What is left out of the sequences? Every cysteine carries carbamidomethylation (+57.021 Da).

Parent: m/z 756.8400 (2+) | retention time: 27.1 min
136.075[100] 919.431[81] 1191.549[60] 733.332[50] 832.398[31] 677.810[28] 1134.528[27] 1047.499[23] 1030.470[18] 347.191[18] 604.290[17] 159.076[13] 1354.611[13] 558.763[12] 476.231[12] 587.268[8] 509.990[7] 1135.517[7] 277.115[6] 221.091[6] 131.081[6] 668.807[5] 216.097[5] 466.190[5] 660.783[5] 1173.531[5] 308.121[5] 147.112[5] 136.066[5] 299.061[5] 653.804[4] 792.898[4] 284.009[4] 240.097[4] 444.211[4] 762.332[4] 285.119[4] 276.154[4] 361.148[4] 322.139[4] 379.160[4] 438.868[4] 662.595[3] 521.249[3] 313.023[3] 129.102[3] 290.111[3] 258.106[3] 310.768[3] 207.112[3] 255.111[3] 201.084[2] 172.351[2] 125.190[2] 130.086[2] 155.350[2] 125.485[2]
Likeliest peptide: SAYGSQSVEQEAEK
Conf.: high
Mods: none
Calculated monoisotopic mass: 1511.6740 Da
Intensity explained: 87%
Cleavages seen: 12 of 13
Protein: Nuclear factor NF-kappa-B p100 subunit (NFKB2, Q00653)
Position in protein: 866-879
Order not fixed by the main ion series: S1-A2
Peak identities: 129.102 [y1-H2O]; 130.086 [y1-NH3]; 131.081 [a2]; 136.075 [Y immonium]; 147.112 [y1]; 159.076 [b2]; 201.084 [internal-EA]; 216.097 [internal-SQ]; 221.091 [internal-YG]; 240.097 [internal-EQ-H2O]; 258.106 [internal-EQ]; 276.154 [y2]; 290.111 [internal-YGS-H2O]; 308.121 [internal-YGS]; 322.139 [b3]; 347.191 [y3]; 361.148 [b4-H2O]; 379.160 [b4]; 466.190 [b5]; 476.231 [y4]; 558.763 [y10-H2O^2]; 587.268 [y5-NH3]; 604.290 [y5]; 668.807 [y12-H2O^2]; 677.810 [y12^2]; 733.332 [y6]; 762.332 [b8-H2O]; 832.398 [y7]; 919.431 [y8]; 1030.470 [y9-NH3]; 1047.499 [y9]; 1134.528 [y10]; 1173.531 [y11-H2O]; 1191.549 [y11]; 1354.611 [y12]

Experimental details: Species sampled: Homo sapiens. The peptide ions were fragmented by HCD.